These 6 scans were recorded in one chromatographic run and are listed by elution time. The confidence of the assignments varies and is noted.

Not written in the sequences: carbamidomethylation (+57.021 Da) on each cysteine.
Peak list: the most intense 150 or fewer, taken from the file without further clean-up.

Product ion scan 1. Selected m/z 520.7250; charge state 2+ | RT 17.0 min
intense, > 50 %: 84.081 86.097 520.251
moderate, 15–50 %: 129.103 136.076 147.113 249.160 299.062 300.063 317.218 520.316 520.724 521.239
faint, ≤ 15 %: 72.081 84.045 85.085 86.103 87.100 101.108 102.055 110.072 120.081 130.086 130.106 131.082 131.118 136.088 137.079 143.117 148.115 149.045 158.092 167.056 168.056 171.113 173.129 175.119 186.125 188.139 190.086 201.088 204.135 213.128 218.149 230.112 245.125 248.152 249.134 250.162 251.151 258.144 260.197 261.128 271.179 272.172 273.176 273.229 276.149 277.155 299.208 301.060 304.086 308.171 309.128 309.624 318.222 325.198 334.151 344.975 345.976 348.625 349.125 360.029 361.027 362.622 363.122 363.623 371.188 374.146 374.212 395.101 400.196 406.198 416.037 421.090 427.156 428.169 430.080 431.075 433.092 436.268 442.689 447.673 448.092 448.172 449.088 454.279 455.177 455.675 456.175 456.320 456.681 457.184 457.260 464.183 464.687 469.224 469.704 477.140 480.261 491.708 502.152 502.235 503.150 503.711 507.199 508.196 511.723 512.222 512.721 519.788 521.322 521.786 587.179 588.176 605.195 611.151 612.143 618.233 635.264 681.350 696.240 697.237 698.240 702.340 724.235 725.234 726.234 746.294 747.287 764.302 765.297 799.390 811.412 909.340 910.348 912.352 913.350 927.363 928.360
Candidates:
1. LYEQHLGK + an iron(III) ion in place of three protons (+52.911 Da) (site open) (0.90)
Ions assigned: 84.045 [Q-NH3 immonium], 84.081 [K-NH3 immonium], 85.085 [K-NH3 immonium iso1], 86.097 [L/I immonium], 87.100 [L/I immonium iso1], 101.108 [K immonium], 110.072 [H immonium], 129.103 [y1-H2O], 130.086 [y1-NH3], 130.106 [y1-H2O iso1], 136.076 [Y immonium], 137.079 [Y immonium iso1], 147.113 [y1], 148.115 [y1 iso1], 186.125 [y2-H2O], 204.135 [y2], 249.160 [a2], 250.162 [a2 iso1], 277.155 [b2], 299.208 [y3-H2O], 317.218 [y3], 318.222 [y3 iso1], 362.622 [b5 2+], 436.268 [y4-H2O], 447.673 [b7 2+], 454.279 [y4], 455.177 [y7-H2O 2+], 455.675 [y7-H2O 2+ iso1], 456.175 [y7-H2O 2+ iso2], 464.183 [y7 2+], 464.687 [y7 2+ iso1], 511.723 [prec-H2O 2+], 512.222 [prec-H2O 2+ iso1], 512.721 [prec-H2O 2+ iso2], 520.724 [prec 2+], 587.179 [b4], 611.151 [int(YE[Cation:Fe]QH)], 696.240 [a5], 724.235 [b5], 746.294 [y6-H2O], 764.302 [y6], 909.340 [y7-H2O], 910.348 [y7-H2O iso1], 927.363 [y7], 928.360 [y7 iso1]

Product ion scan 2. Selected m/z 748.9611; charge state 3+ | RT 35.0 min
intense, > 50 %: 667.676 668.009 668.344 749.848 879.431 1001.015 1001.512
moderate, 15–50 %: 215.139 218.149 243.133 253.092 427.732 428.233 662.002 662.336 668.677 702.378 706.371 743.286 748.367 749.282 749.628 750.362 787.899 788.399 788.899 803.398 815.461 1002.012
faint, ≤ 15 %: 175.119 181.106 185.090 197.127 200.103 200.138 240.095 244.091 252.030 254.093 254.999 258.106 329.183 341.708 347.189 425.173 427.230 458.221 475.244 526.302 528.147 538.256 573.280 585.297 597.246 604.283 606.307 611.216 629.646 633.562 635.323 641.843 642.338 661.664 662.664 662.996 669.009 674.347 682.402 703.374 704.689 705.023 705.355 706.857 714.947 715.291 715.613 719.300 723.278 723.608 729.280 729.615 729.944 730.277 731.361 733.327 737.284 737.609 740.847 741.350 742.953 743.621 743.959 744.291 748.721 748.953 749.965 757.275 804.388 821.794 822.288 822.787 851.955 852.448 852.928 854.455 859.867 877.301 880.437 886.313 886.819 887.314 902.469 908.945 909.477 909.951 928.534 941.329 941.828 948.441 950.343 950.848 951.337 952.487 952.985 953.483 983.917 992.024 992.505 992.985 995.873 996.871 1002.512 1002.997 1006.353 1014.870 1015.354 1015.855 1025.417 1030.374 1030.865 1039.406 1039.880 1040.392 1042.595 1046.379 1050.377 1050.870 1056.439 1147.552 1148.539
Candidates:
1. HDCDLLREQYEEEQEAK and an iron(III) ion in place of three protons (+52.911 Da), position not fixed by the fragments (0.40)
2. other (0.60)
Ions assigned: 200.138 [y2-H2O], 218.149 [y2], 253.092 [b2], 254.093 [b2 iso1], 329.183 [y3-H2O], 347.189 [y3], 458.221 [y4-NH3], 475.244 [y4], 528.147 [b4], 604.283 [y5], 733.327 [y6], 737.284 [y11-H2O 2+], 742.953 [prec-H2O 3+], 743.286 [prec-NH3 3+], 743.621 [prec-NH3 3+ iso1], 743.959 [prec-NH3 3+ iso2], 744.291 [prec-NH3 3+ iso3], 748.953 [prec 3+], 877.301 [b13-NH3 2+], 941.329 [b14-NH3 2+], 941.828 [b14-NH3 2+ iso1], 1025.417 [y8]

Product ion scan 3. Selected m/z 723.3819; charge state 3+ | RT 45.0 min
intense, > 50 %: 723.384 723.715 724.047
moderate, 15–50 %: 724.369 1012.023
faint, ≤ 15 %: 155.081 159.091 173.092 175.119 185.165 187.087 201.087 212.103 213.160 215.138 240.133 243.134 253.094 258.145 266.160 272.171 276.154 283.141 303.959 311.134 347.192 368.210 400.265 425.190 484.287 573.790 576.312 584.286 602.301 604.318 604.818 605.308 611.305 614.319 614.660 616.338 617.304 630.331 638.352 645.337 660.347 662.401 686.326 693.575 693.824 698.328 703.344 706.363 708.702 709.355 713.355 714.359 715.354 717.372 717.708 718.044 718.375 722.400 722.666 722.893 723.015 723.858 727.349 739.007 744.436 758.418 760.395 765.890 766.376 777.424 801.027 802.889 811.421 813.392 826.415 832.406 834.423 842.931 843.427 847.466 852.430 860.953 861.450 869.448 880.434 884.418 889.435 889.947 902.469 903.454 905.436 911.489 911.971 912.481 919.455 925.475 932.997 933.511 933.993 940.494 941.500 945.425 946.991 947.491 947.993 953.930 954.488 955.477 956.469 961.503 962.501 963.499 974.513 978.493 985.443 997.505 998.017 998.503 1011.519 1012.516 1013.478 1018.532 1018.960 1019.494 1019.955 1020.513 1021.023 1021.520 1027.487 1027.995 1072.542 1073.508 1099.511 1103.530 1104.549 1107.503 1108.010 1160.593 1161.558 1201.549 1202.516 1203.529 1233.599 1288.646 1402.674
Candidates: not identified

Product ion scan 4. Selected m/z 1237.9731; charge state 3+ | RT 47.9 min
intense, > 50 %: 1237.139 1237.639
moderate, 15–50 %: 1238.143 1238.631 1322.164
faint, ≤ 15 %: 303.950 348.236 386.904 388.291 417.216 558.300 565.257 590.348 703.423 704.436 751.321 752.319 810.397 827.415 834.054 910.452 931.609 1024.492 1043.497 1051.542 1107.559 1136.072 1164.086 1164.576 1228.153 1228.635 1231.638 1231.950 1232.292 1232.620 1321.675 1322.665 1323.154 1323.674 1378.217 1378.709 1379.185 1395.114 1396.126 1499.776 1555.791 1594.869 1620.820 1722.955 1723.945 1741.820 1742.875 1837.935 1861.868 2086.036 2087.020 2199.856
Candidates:
1. QVGESVNLQIPFQGKPKPQVSWTHNGHALDNQR as its M+2 isotope (0.60)
2. other (0.40)
Ions assigned: 417.216 [y3], 558.300 [int(PFQGK)], 810.397 [b8-NH3], 827.415 [b8], 910.452 [y8], 1024.492 [y9], 1051.542 [b10-NH3], 1231.638 [prec-NH3 3+], 1321.675 [y23 2+], 1378.217 [y24 2+], 1378.709 [y24 2+ iso1], 1555.791 [y27 2+]

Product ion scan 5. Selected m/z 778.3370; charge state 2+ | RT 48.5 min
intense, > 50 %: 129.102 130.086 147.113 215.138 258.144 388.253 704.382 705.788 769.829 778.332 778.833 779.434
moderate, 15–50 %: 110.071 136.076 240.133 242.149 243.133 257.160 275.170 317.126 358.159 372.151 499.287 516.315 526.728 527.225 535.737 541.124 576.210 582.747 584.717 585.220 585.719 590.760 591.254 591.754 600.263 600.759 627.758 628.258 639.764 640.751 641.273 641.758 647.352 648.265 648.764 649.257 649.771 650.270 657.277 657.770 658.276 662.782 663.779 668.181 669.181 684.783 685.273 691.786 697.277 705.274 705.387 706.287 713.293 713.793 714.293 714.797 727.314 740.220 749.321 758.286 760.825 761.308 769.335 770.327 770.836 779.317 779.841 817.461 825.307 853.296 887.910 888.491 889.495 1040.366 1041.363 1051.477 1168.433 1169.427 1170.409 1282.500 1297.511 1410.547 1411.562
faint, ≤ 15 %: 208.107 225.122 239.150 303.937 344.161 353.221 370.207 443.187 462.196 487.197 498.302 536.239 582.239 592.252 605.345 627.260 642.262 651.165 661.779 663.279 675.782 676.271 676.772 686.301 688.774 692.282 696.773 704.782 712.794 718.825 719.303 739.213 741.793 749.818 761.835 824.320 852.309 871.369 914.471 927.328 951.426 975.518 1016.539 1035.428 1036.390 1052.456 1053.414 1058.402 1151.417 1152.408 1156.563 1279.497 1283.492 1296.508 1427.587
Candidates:
1. IEDEQALGMQLQK plus an iron(III) ion in place of three protons (+52.911 Da), site not determined (0.90)
Ions assigned: 129.102 [y1-H2O], 130.086 [y1-NH3], 147.113 [y1], 215.138 [a2], 225.122 [b2-H2O], 242.149 [int(QL)], 243.133 [b2], 257.160 [y2-H2O], 258.144 [y2-NH3], 275.170 [y2], 317.126 [int(GMQ)], 358.159 [b3], 370.207 [int(QLQ)], 388.253 [y3], 498.302 [y4-H2O], 499.287 [y4-NH3], 516.315 [y4], 590.760 [y10-H2O 2+], 591.254 [y10-NH3 2+], 591.754 [y10-NH3 2+ iso1], 592.252 [y10-NH3 2+ iso2], 647.352 [y5], 648.265 [y11-H2O 2+], 648.764 [y11-NH3 2+], 657.277 [y11 2+], 668.181 [b5], 704.382 [y6], 705.387 [y6 iso1], 712.794 [y12-H2O 2+], 713.293 [y12-NH3 2+], 713.793 [y12-NH3 2+ iso1], 714.293 [y12-NH3 2+ iso2], 714.797 [y12-NH3 2+ iso3], 739.213 [b6], 769.335 [prec-H2O 2+], 769.829 [prec-NH3 2+], 770.327 [prec-NH3 2+ iso1], 778.332 [prec 2+], 778.833 [prec 2+ iso1], 817.461 [y7], 852.309 [b7], 888.491 [y8], 889.495 [y8 iso1], 1016.539 [y9], 1040.366 [b9], 1041.363 [b9 iso1], 1168.433 [b10], 1169.427 [b10 iso1], 1296.508 [y11-NH3], 1297.511 [y11-NH3 iso1]

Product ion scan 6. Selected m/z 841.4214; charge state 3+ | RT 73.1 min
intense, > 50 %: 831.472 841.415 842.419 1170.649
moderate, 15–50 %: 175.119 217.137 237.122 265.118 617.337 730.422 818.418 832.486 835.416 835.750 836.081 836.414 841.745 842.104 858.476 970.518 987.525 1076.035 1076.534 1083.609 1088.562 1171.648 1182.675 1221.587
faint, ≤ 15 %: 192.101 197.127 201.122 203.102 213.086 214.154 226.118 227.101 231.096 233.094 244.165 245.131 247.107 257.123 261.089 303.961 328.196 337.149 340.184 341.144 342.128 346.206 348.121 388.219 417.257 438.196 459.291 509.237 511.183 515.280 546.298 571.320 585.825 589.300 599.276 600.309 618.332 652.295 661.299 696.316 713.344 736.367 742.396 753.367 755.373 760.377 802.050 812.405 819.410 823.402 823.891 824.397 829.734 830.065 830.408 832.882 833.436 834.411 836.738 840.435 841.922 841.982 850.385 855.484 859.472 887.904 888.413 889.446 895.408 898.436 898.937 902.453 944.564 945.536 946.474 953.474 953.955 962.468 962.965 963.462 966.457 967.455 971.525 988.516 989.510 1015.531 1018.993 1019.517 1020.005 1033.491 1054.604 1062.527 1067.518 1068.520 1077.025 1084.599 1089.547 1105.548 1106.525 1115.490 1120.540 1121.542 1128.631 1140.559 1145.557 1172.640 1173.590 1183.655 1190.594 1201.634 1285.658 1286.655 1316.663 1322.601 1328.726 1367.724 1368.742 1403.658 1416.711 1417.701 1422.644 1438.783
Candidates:
1. ENKNLQQEISDLTEQIAEGGKR plus a sodium ion in place of a proton (+21.982 Da), site not determined (0.90)
Ions assigned: 175.119 [y1], 417.257 [y4], 546.298 [y5], 600.309 [y6-NH3], 617.337 [y6], 652.295 [b11-H2O 2+], 661.299 [b11 2+], 713.344 [y13 2+], 730.422 [y7], 823.891 [b14-H2O 2+], 832.882 [b14 2+], 834.411 [y15 2+], 835.416 [prec-H2O 3+], 835.750 [prec-H2O 3+ iso1], 836.081 [prec-H2O 3+ iso2], 836.414 [prec-H2O 3+ iso3], 841.415 [prec 3+], 841.745 [prec 3+ iso1], 858.476 [y8], 859.472 [y8 iso1], 887.904 [b15-H2O 2+], 888.413 [b15-H2O 2+ iso1], 889.446 [y16-H2O 2+], 898.436 [y16 2+], 898.937 [y16 2+ iso1], 953.474 [b16 2+], 953.955 [y17-NH3 2+], 962.468 [y17 2+], 962.965 [y17 2+ iso1], 963.462 [y17 2+ iso2], 966.457 [b8-H2O], 967.455 [b8-H2O iso1], 987.525 [y9], 1018.993 [y18 2+], 1067.518 [y19-NH3 2+], 1076.035 [y19 2+], 1076.534 [y19 2+ iso1], 1088.562 [y10], 1183.655 [y11-H2O], 1201.634 [y11]

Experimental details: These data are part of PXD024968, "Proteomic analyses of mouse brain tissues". Origin (species): Mus musculus. Peptides were generated by digestion with trypsin. Instrument: Q Exactive HF, HCD.